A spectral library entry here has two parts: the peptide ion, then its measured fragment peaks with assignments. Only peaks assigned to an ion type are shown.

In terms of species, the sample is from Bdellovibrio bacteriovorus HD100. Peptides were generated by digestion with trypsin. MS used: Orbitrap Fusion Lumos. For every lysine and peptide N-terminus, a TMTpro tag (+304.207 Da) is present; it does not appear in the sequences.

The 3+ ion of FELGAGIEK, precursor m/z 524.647
```text
    226.163 | 4 (y1++)
    281.679 | 9 (y2-H2O++)
    305.214 | 8 (intact tag)
    424.287 | 5 (a1)
    451.319 | 58 (y1)
    452.282 | 17 (b1)
    553.328 | 5 (a2)
    562.350 | 17 (y2-H2O)
    580.361 | 100 (y2)
    581.324 | 50 (b2)
    666.414 | 5 (a3)
    676.397 | 3 (b3-H2O)
    693.447 | 5 (y3)
    694.406 | 17 (b3)
    733.418 | 9 (b4-H2O)
    750.468 | 9 (y4)
    751.427 | 54 (b4)
    794.472 | 7 (a5)
    822.466 | 21 (b5)
    851.492 | 2 (a6)
    861.483 | 1 (b6-H2O)
    879.487 | 54 (b6)
```
Probability: 99%

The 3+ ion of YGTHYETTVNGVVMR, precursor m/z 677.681
```text
    110.071 | 100 (imm(H))
    289.134 | 7 (y2-NH3)
    305.214 | 14 (intact tag)
    373.202 | 18 (b4-H2O++)
    382.206 | 96 (b4++)
    463.736 | 26 (b5++)
    525.297 | 22 (b2)
    528.259 | 47 (b6++)
    561.318 | 15 (y5)
    569.776 | 23 (b7-H2O++)
    578.784 | 13 (b7++)
    598.350 | 14 (a3)
    608.337 | 28 (b3-H2O)
    626.346 | 99 (b3)
    675.358 | 44 (y6)
    703.347 | 10 (y12++)
    763.405 | 28 (b4)
    774.429 | 36 (y7)
    875.474 | 39 (y8)
    976.523 | 50 (y9)
    1105.564 | 59 (y10)
    1268.627 | 42 (y11)
```
Probability: 99%

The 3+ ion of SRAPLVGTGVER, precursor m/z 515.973
```text
    175.119 | 82 (y1)
    211.144 | 9 (internal-PL)
    274.678 | 36 (b2++)
    287.135 | 11 (y2-NH3)
    301.684 | 13 (b3-NH3++)
    304.163 | 7 (y2)
    305.215 | 12 (intact tag)
    350.211 | 17 (b4-NH3++)
    415.267 | 14 (b5++)
    460.251 | 15 (y4)
    484.307 | 15 (b7-H2O++)
    491.276 | 11 (y10-NH3++)
    493.310 | 10 (b7++)
    509.968 | 19 (p-H2O+++)
    531.323 | 22 (b2-NH3)
    543.833 | 17 (b8++)
    561.298 | 13 (y5)
    572.344 | 69 (b9++)
    602.359 | 83 (b3-NH3)
    618.319 | 82 (y6)
    621.879 | 39 (b10++)
    717.388 | 68 (y7)
    812.493 | 21 (b5-NH3)
    830.473 | 15 (y8)
    927.523 | 100 (y9)
    998.556 | 40 (y10)
    1137.643 | 10 (y11-NH3)
    1143.674 | 7 (b9)
```
Probability: 99%